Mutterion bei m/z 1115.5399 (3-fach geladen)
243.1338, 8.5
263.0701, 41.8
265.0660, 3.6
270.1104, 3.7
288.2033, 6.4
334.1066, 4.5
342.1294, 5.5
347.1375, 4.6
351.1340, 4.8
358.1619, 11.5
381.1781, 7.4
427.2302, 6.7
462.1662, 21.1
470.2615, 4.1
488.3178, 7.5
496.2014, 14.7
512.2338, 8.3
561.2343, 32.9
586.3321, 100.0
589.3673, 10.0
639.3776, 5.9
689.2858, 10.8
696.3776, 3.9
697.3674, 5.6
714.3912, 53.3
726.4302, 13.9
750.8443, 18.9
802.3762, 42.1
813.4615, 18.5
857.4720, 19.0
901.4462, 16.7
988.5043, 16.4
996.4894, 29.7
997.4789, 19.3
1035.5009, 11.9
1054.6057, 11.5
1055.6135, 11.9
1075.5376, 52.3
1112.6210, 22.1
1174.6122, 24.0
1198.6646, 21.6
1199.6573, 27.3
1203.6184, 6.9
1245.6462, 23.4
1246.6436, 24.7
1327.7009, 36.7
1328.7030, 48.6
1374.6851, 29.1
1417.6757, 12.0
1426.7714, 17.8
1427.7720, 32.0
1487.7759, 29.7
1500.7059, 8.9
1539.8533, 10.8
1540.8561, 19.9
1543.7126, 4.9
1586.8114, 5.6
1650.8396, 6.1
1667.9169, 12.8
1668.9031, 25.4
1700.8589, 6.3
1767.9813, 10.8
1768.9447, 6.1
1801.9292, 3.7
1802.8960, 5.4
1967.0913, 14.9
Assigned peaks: y2 +LR at 288.2033, y4 +SL at 488.3178, y5 +T at 589.3673, y6 +H at 726.4302, y7 +M at 857.4720, y8 +M at 988.5043, y9 +S at 1075.5376, y10 +V at 1174.6122, y11 +A at 1245.6462, y12 +E at 1374.6851, y13 +L at 1487.7759, y15 +NV at 1700.8589, y16 +T at 1801.9292, y23++ at 1246.6436, y28+++ at 996.4894, b2 +LE at 243.1338, b3 +D at 358.1619, b5 +PG at 512.2338, internal DPG at 270.1104, internal EDP at 342.1294, internal PGPE at 381.1781, internal PGPED at 496.2014
Candidate peptides:
1. LEDPGPEDSTSSQSLTNVLEAVSMMHTSLLR (99%)
Mods: none | Elemental formula: C139H230N38O53S2 | Precursor error: +2.0 ppm | Matched intensity: 30% | Bond coverage: 17 of 30 | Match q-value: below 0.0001 | From protein: Nuclear exosome regulator NRDE2 (Nrde2, Q80XC6) | Organism: Mus musculus | Measured neutral mass: 3343.598 Da | Order not fixed by the main ion series: L1-E2, P4-G5, P6-D8, S9-L15, N17-V18, S28-L29, L30-R31

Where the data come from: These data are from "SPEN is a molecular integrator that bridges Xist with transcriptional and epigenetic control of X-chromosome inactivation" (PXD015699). Taxon: Mus musculus. Conditions of this sample: material: nuclear extract; extract: GFP-trap immunoprecipitate. The protein sample was treated with trypsin for digestion. Which instrument and fragmentation? Q Exactive HF-X and HCD.